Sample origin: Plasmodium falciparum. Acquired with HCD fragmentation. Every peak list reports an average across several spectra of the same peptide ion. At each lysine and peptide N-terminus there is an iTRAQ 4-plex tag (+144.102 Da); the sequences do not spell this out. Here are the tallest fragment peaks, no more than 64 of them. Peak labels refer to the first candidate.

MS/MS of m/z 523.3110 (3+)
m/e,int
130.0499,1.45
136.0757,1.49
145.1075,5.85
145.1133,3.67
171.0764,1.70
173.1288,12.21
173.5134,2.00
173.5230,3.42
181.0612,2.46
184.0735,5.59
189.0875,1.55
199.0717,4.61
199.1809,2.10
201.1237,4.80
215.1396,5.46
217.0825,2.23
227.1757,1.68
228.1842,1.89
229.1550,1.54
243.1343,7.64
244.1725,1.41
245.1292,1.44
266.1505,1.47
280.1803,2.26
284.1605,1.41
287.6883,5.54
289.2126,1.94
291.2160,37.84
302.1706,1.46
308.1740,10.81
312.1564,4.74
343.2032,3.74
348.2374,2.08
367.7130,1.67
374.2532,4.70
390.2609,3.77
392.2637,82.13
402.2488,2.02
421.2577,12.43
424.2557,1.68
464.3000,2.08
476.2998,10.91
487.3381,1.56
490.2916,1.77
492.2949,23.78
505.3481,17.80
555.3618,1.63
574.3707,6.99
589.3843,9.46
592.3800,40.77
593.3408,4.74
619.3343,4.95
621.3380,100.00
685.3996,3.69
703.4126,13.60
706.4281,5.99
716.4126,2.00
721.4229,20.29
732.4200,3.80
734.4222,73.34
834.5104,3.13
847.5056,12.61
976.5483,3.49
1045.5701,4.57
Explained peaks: y1 291.2160, y2 392.2637, y3 505.3481, y4 592.3800, y5 721.4229, y6 834.5104, b1 308.1740, b2 421.2577, b3 492.2949, b4 621.3380, b5 734.4222, b6 847.5056, b7 976.5483, y2-H2O 374.2532, y3-H2O 487.3381, y3-H2O^2 244.1725, y4-H2O 574.3707, y4-H2O^2 287.6883, y5-H2O 703.4126, b5-H2O 716.4126, b8-H2O 1045.5701, a1 280.1803, a3 464.3000, a4 593.3408, a5 706.4281, int(SL-CO) 173.1288, int(ES-CO) 189.0875, int(ES-H2O) 199.0717, int(LL-CO) 199.1809, int(SL) 201.1237, int(LT) 215.1396, int(ES) 217.0825, int(LL) 227.1757, int(EL) 243.1343, int(SLT-H2O) 284.1605, int(SLT) 302.1706, imm(Y) 136.0757, whole tag 145.1075
Suggested sequence: YLAELLESLTK, 99%
Modifications: only the fixed ones
Elemental formula: C67[13C]6H122N14[15N]2O21
Bonds covered: 10 of 10
Order taken from the database: none